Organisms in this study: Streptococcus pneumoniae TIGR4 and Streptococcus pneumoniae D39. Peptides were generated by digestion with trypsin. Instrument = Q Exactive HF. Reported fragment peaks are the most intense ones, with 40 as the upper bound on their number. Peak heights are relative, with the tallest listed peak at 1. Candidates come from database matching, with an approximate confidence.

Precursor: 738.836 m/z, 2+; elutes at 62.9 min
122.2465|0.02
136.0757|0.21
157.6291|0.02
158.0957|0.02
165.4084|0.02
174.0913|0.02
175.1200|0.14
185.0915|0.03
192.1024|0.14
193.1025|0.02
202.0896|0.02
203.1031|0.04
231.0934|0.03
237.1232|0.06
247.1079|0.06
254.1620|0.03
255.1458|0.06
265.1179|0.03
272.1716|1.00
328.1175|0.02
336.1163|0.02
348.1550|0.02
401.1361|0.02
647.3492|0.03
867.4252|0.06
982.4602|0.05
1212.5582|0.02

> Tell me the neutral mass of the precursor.
In daltons, 1475.657, from (m/z − 1.00728) × 2.

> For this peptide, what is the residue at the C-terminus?
R, arginine.

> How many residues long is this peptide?
A total of 12 residues.

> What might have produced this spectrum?
YTTEDGYIFDPR
Match probability: 0.99

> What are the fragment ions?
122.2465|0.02 ?
136.0757|0.21 imm(Y)
157.6291|0.02 ?
158.0957|0.02 ?
165.4084|0.02 ?
174.0913|0.02 ?
175.1200|0.14 y1
185.0915|0.03 int TT-H2O
192.1024|0.14 ?
193.1025|0.02 ?
202.0896|0.02 ?
203.1031|0.04 int TT
231.0934|0.03 ?
237.1232|0.06 a2
247.1079|0.06 b2-H2O
254.1620|0.03 y2-H2O
255.1458|0.06 y2-NH3
265.1179|0.03 b2
272.1716|1.00 y2
328.1175|0.02 ?
336.1163|0.02 int DGY
348.1550|0.02 b3-H2O
401.1361|0.02 ?
647.3492|0.03 y5
867.4252|0.06 y7
982.4602|0.05 y8
1212.5582|0.02 y10